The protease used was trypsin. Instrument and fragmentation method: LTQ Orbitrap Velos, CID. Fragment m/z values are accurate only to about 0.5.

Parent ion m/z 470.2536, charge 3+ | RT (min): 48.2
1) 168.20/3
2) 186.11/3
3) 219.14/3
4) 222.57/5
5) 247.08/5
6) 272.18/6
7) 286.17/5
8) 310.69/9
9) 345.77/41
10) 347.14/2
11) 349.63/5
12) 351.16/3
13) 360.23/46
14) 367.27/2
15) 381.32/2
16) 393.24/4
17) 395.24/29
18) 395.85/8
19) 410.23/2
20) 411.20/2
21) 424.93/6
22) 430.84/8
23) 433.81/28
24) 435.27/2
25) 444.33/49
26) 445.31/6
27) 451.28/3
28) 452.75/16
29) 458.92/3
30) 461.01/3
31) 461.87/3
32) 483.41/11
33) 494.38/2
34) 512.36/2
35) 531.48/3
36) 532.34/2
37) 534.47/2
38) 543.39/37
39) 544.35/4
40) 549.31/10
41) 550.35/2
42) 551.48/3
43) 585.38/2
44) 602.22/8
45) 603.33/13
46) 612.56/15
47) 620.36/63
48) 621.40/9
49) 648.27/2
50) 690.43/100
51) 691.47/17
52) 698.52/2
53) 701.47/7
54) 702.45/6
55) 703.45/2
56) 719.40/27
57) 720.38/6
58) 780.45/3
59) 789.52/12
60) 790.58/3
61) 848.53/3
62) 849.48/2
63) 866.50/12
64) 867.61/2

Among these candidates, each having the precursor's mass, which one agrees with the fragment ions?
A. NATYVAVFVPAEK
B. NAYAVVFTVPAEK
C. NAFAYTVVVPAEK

Option A.

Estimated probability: 99%
Peaks accounted for: {"y4": 444.33, "y5": 543.39, "y5++": 272.18, "y6": 690.43, "y6++": 345.77, "y7": 789.52, "y7++": 395.24, "y8++": 430.84, "y11++": 612.56, "b2": 186.11, "b5": 549.31, "b6": 620.36, "b6++": 310.69, "b7": 719.40, "b7++": 360.23, "b8": 866.50, "b8++": 433.81, "b9++": 483.41, "b2-H2O": 168.20, "b8-H2O": 848.53, "b6-NH3 or y11-H2O++": 603.33, "y4 isotope": 445.31, "y5 isotope": 544.35, "b5 isotope": 550.35, "b6 isotope": 621.40, "y6 isotope": 691.47, "b7 isotope": 720.38, "y7 isotope": 790.58, "b8 isotope": 867.61}